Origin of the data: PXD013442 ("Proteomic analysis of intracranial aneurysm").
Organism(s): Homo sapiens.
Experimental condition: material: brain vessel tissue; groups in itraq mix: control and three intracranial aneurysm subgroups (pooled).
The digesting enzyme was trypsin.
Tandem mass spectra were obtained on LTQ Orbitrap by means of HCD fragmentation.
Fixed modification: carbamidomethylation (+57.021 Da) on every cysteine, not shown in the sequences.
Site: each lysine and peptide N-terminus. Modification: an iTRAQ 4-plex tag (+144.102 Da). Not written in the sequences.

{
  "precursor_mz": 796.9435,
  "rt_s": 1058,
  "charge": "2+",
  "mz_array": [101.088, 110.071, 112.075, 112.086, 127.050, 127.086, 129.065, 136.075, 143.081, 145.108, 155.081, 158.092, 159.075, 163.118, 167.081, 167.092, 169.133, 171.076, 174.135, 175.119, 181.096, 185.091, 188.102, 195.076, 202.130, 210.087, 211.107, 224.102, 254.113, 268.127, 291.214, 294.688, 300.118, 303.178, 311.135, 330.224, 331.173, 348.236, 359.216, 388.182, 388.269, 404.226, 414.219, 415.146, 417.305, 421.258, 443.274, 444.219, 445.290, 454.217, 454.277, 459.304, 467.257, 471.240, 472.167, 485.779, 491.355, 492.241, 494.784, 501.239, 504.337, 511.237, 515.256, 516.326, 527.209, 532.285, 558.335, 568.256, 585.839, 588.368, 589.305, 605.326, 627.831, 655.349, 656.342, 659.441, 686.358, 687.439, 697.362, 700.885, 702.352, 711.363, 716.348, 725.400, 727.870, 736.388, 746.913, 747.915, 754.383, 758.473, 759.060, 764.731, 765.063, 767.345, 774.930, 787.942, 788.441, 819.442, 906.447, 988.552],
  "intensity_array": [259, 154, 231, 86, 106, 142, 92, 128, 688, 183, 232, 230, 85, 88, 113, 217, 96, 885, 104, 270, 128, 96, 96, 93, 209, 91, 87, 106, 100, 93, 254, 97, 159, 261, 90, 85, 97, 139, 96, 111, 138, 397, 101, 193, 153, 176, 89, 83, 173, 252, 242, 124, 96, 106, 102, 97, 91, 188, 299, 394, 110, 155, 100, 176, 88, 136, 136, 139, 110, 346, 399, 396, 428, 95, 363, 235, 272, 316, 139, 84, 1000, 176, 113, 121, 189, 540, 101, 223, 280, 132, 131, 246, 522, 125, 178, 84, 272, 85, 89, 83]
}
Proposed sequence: KGNVATEISTER
How sure: 0.99
Calculated monoisotopic mass: 1591.8773 Da | Precursor error: -3.1 ppm | Explained intensity: 21% | From protein: Apolipoprotein B-100 (APOB, P04114) | Residues: 196-207
Ion assignments: y1 +R (175.119) | y4 +STE (492.241) | y5 +I (605.326) | y8 +ATE (906.447) | b1 +K (417.305) | b3 +GN (588.368) | b4 +V (687.439) | b5 +A (758.473) | b7 +TE (988.552) | b7²⁺ (494.784) | y1-NH3 (158.092) | y3-NH3 (388.182) | y6-H2O (716.348) | b6-H2O²⁺ (421.258) | b7-H2O²⁺ (485.779) | b9-H2O²⁺ (585.839) | b11-H2O²⁺ (700.885) | a4 (659.441) | parent-H2O²⁺ (787.942) | parent-NH3²⁺ (788.441) | immonium R-NH3 (112.086) | tag ion (145.108)